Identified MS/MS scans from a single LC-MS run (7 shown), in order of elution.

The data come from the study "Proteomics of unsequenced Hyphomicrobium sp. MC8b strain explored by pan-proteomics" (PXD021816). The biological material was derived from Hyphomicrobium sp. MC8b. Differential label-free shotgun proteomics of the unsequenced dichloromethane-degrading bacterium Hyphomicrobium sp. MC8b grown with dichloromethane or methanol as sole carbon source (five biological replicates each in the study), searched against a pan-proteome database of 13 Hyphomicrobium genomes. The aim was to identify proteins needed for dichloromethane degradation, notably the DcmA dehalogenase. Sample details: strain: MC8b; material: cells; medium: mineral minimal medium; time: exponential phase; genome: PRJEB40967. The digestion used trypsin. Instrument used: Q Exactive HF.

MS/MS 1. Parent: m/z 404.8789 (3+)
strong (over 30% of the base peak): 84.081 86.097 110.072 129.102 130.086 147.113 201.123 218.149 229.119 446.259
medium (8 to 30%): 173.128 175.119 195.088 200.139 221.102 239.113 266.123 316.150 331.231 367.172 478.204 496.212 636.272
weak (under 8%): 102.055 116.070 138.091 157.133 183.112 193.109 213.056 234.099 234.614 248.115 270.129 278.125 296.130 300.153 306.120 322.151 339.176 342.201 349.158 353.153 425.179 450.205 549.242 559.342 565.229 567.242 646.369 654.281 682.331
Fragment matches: {"147.113": "y1", "218.149": "y2", "331.231": "y3", "446.259": "y4", "559.342": "y5", "646.369": "y6", "266.123": "b3", "367.172": "b4", "496.212": "b5", "654.281": "b7", "129.102": "y1-18", "130.086": "y1-17", "200.139": "y2-18", "201.123": "y2-17", "248.115": "b3-18", "349.158": "b4-18", "478.204": "b5-18", "549.242": "b6-18", "636.272": "b7-18", "339.176": "a4", "195.088": "internal GH", "221.102": "internal HT-18", "229.119": "internal ID", "239.113": "internal HT", "300.153": "internal DLA", "316.150": "internal SID", "342.201": "internal IDL", "425.179": "internal GHTE", "84.081": "immonium K-17", "86.097": "immonium L/I", "102.055": "immonium E", "110.072": "immonium H"}
Ranking:
1) AGHTEASIDLAK	99%
Intensity explained: 87% | Cleavages seen: 9 of 11 | Order taken from the database: A1-H3

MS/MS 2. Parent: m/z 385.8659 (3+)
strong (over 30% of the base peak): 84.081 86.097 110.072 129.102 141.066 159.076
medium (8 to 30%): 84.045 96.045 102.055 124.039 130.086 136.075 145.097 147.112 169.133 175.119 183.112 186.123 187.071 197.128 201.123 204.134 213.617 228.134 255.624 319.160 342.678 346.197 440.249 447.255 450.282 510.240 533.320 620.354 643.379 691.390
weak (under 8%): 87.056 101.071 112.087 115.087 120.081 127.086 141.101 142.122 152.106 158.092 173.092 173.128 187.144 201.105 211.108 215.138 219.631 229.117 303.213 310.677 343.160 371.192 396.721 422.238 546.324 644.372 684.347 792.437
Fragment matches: {"175.119": "y1", "303.213": "y2", "450.282": "y3", "684.347": "y5", "342.678": "y5^2+", "187.071": "b2", "158.092": "y1-17", "533.320": "y4-64", "620.354": "y5-64", "310.677": "y5-64^2+", "691.390": "y6-64", "792.437": "y7-64", "159.076": "a2", "510.240": "internal SM[Oxidation]FK", "84.045": "immonium E-18", "84.081": "immonium K-17", "86.097": "immonium L/I", "102.055": "immonium E", "112.087": "immonium R-17", "120.081": "immonium F"}
Ranking:
1) GELTASM[Oxidation]FKR	98%
Intensity explained: 42% | Cleavages seen: 5 of 9 | Order taken from the database: G1-E2, L3-A5, S6-M7

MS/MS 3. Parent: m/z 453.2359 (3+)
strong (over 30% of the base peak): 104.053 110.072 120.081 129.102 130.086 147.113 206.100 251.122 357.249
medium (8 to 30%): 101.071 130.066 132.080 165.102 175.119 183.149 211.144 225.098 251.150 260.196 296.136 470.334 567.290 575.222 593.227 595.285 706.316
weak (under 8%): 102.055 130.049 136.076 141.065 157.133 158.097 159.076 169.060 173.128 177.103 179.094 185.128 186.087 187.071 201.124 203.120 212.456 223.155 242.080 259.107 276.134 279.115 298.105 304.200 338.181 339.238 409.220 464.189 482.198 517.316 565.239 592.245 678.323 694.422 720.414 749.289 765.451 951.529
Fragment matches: {"147.113": "y1", "260.196": "y2", "357.249": "y3", "470.334": "y4", "304.200": "y5^2+", "694.422": "y6", "765.451": "y7", "951.529": "y9", "279.115": "b2", "464.189": "b4", "129.102": "y1-18", "130.086": "y1-17", "339.238": "y3-18", "575.222": "b5-18", "251.122": "a2", "141.065": "internal AS-18", "159.076": "internal AS", "169.060": "internal GE-18", "183.149": "internal LP-28", "186.087": "internal QG", "187.071": "internal GE", "211.144": "internal LP", "223.155": "internal HL-28", "225.098": "internal SH", "251.150": "internal HL", "276.134": "internal FQ", "296.136": "internal ASH", "338.181": "internal SHL", "409.220": "internal ASHL", "101.071": "immonium Q", "102.055": "immonium E", "104.053": "immonium M", "110.072": "immonium H", "120.081": "immonium F"}
Ranking:
1) MFQGEASHLPLK	99%
Intensity explained: 71% | Cleavages seen: 10 of 11 | Order taken from the database: M1-F2

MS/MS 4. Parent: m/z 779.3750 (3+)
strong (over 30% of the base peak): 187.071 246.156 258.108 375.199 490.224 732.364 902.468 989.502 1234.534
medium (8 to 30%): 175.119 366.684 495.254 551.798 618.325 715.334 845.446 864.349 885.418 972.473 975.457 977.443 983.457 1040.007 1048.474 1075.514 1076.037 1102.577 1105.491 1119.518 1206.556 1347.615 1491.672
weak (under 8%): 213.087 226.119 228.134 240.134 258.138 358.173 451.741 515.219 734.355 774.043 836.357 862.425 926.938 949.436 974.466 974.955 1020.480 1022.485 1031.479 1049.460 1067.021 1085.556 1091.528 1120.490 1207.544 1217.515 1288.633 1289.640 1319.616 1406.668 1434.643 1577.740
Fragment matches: {"175.119": "y1", "246.156": "y2", "375.199": "y3", "490.224": "y4", "618.325": "y5", "732.364": "y6", "366.684": "y6^2+", "845.446": "y7", "902.468": "y8", "451.741": "y8^2+", "989.502": "y9", "495.254": "y9^2+", "1102.577": "y10", "551.798": "y10^2+", "1288.633": "y12", "983.457": "y17^2+", "1040.007": "y18^2+", "1075.514": "y19^2+", "187.071": "b2", "258.108": "b3", "885.418": "b8", "1048.474": "b9", "1105.491": "b10", "1234.534": "b11", "1347.615": "b12", "1434.643": "b13", "1491.672": "b14", "358.173": "y3-17", "715.334": "y6-17", "972.473": "y9-17", "1085.556": "y10-17", "974.466": "y17-18^2+", "974.955": "y17-17^2+", "1067.021": "y19-17^2+", "1217.515": "b11-17", "1020.480": "a9", "1319.616": "a12", "228.134": "internal LN", "515.219": "internal NERD", "975.457": "y17-17^2+ isotope", "1289.640": "y12 isotope"}
Ranking:
1) DAALNERDYGELSGLNKDEAR	99%
Intensity explained: 86% | Cleavages seen: 16 of 20 | Order taken from the database: D1-A2, N5-D8

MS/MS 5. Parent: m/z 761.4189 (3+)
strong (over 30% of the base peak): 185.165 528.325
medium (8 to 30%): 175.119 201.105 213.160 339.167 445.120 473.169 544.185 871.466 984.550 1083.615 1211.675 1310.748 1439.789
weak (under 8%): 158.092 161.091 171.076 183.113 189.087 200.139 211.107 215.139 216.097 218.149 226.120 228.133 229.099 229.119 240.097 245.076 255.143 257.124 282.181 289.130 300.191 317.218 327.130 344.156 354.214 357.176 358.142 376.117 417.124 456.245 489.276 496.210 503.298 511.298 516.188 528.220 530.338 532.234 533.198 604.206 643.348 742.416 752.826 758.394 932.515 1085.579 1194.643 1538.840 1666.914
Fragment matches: {"175.119": "y1", "528.325": "y4", "643.348": "y5", "742.416": "y6", "871.466": "y7", "984.550": "y8", "1083.615": "y9", "1211.675": "y10", "1310.748": "y11", "1439.789": "y12", "1538.840": "y13", "1666.914": "y14", "213.160": "b2", "300.191": "b3", "158.092": "y1-17", "511.298": "y4-17", "1194.643": "y10-17", "932.515": "y16-18^2+", "282.181": "b3-18", "185.165": "a2", "161.091": "internal ST-28", "171.076": "internal ST-18", "189.087": "internal ST", "200.139": "internal QV-28", "211.107": "internal VE-18", "216.097": "internal SQ", "226.120": "internal PQ", "228.133": "internal QV", "229.119": "internal VE", "257.124": "internal QQ", "339.167": "internal QVE-18", "344.156": "internal SQQ", "354.214": "internal PQK", "357.176": "internal QVE", "456.245": "internal QVEV"}
Ranking:
1) IVSTSQQVEVQVLEVDPQKR	99%
Intensity explained: 75% | Cleavages seen: 14 of 19 | Order taken from the database: I1-V2, T4-Q6, P17-K19

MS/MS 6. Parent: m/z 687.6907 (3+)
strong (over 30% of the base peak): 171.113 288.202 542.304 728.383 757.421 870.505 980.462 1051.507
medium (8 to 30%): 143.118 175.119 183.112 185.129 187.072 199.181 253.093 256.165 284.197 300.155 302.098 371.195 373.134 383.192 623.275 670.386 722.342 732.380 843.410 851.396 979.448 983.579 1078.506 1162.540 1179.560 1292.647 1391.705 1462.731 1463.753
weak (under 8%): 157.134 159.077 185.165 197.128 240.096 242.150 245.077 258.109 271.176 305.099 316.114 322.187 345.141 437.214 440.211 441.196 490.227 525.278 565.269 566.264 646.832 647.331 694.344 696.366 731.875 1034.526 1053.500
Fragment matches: {"175.119": "y1", "542.304": "y5", "728.383": "y6", "843.410": "y7", "980.462": "y8", "1051.507": "y9", "1179.560": "y10", "1292.647": "y11", "646.832": "y11^2+", "1391.705": "y12", "696.366": "y12^2+", "731.875": "y13^2+", "171.113": "b2", "300.155": "b3", "525.278": "y5-17", "1162.540": "y10-17", "143.118": "a2", "157.134": "internal AI-28", "159.077": "internal GE-28", "185.129": "internal AI", "187.072": "internal GE", "242.150": "internal LQ", "245.077": "internal ED", "253.093": "internal HD", "256.165": "internal AIA", "284.197": "internal IAV", "302.098": "internal GED", "316.114": "internal EDA", "371.195": "internal DAIA", "373.134": "internal GEDA", "647.331": "y11^2+ isotope"}
Ranking:
1) IGEDAIAVLQAHDWPGNVR	99%
Intensity explained: 59% | Cleavages seen: 12 of 18 | Order taken from the database: I1-G2, D4-I6, P15-V18

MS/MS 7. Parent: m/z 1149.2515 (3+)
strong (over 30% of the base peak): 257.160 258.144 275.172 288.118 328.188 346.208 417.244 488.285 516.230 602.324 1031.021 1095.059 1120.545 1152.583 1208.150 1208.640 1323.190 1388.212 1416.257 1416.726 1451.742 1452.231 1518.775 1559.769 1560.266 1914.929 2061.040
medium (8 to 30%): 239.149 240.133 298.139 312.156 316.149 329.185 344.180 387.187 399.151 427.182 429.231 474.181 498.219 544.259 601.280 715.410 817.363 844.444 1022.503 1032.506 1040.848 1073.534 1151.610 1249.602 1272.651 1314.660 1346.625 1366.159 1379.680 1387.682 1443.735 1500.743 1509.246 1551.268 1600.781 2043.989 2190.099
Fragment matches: {"275.172": "y2", "346.208": "y3", "1120.545": "y10", "1249.602": "y11", "1518.775": "y13", "2061.040": "y18", "1031.021": "y18^2+", "1095.059": "y19^2+", "1151.610": "y20^2+", "1208.150": "y21^2+", "1272.651": "y22^2+", "1323.190": "y23^2+", "1451.742": "y26^2+", "1509.246": "y27^2+", "1559.769": "y28^2+", "328.188": "b3", "429.231": "b4", "544.259": "b5", "257.160": "y2-18", "258.144": "y2-17", "329.185": "y3-17", "2043.989": "y18-17", "1022.503": "y18-17^2+", "1314.660": "y23-17^2+", "1500.743": "y27-17^2+", "1551.268": "y28-17^2+", "1600.781": "y29-17^2+", "288.118": "internal TDA", "298.139": "internal VTD-18", "316.149": "internal VTD", "344.180": "internal TEL", "387.187": "internal VTDA", "1560.266": "y28^2+ isotope"}
Ranking:
1) VEVTDAGETELIKGEQLDRIEFDEVNAVAQK	90%
Intensity explained: 54% | Cleavages seen: 14 of 30 | Order taken from the database: V1-V3, A6-E8, G14-D18, R19-I20, F22-V28, Q30-K31